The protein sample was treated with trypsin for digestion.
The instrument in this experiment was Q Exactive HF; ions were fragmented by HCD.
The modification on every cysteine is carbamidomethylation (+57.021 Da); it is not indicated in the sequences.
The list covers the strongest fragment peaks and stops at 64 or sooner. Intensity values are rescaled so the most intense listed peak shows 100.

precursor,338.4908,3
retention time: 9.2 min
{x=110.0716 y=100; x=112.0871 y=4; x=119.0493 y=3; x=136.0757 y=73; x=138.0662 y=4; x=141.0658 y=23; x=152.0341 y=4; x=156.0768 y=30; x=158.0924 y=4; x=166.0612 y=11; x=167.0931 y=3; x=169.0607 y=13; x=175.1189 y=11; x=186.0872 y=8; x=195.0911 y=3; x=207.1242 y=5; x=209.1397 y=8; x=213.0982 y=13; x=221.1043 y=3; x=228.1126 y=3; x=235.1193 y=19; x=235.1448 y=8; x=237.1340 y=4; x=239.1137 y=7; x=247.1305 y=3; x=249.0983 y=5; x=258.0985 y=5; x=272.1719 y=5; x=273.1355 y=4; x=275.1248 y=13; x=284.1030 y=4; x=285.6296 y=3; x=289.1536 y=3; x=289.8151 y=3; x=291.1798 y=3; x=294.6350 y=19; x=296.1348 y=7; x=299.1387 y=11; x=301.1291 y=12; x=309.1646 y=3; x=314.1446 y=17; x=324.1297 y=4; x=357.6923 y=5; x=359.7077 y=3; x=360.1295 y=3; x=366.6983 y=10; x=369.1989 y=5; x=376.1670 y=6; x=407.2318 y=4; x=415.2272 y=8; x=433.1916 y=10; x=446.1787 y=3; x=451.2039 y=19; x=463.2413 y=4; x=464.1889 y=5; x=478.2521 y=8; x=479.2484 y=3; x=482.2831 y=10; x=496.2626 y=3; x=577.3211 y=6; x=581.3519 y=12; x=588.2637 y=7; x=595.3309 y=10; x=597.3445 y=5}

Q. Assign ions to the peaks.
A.
156.0768	y1
213.0982	y2
314.1446	y3
451.2039	y4
588.2637	y5
294.6350	y5^2+
376.1670	y6^2+
138.0662	y1-H2O
296.1348	y3-H2O
433.1916	y4-H2O
285.6296	y5-H2O^2+
235.1448	a2
221.1043	int HT-H2O
239.1137	int HT
247.1305	int HH-CO
273.1355	int YH-CO
275.1248	int HH
301.1291	int YH
464.1889	int YYH
110.0716	imm(H)
136.0757	imm(Y)

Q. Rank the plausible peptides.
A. VYYHHTGH, 0.99